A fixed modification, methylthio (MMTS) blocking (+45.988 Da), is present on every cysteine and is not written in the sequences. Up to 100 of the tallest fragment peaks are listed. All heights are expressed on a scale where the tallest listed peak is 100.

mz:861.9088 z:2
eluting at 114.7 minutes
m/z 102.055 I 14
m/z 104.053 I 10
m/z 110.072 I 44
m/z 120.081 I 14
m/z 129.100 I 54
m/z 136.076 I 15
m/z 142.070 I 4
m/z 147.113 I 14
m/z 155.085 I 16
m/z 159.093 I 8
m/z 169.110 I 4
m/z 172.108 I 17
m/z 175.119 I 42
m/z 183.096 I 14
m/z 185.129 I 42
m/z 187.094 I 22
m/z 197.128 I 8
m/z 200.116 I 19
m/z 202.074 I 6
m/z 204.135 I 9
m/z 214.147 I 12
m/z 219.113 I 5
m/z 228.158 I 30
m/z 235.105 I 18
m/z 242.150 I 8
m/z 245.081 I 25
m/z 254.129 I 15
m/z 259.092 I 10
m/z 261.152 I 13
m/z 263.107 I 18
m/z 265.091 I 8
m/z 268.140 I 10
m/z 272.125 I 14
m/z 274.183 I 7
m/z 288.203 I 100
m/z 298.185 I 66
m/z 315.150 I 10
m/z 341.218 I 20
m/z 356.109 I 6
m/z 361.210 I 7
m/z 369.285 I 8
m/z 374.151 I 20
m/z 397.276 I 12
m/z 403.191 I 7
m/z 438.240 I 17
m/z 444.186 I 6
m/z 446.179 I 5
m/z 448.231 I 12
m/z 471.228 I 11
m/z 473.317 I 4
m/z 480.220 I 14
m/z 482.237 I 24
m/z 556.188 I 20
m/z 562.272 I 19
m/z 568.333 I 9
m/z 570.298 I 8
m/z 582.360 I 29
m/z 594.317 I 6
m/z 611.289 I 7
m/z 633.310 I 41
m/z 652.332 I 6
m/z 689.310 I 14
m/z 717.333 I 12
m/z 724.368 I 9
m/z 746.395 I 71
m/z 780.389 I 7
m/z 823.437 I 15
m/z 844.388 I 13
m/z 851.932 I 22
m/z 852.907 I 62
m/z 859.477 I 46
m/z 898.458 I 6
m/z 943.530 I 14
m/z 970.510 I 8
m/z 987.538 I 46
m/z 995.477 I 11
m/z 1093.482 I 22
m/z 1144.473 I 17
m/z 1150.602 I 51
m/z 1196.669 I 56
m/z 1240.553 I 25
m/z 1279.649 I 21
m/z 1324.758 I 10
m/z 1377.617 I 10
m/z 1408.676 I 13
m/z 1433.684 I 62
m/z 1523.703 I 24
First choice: QADEEYQILANSWR
How sure: 99%
PTMs: none
Theoretical neutral mass: 1721.8009 Da
Error: +1.2 ppm
Share of listed intensity explained: 31%
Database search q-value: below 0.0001
Protein match: Dolichyl-diphosphooligosaccharide--protein glycosyltransferase subunit MAGT1 (MAGT1, A0A8V0YLF9)
Protein positions: 85-98
Taxon: Gallus gallus
Residues the ladder does not order: Q1-A2, S12-W13
Ion assignments: 102.055 imm(E); 136.076 imm(Y); 159.093 imm(W); 172.108 a2; 175.119 y1; 448.231 y3; 556.188 b5-NH3; 562.272 y4; 633.310 y5; 746.395 y6; 852.907 precursor-H2O^2+; 859.477 y7; 970.510 y8-NH3; 987.538 y8; 1150.602 y9; 1279.649 y10; 1408.676 y11; 1523.703 y12

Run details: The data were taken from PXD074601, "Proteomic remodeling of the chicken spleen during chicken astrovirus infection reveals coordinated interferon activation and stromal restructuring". Sampled organism(s): Gallus gallus. Conditions of this sample: strain: specific-pathogen-free White Leghorn; material: spleen; time: 4 days post-infection. The protease used was trypsin. Analysis was carried out on Q Exactive.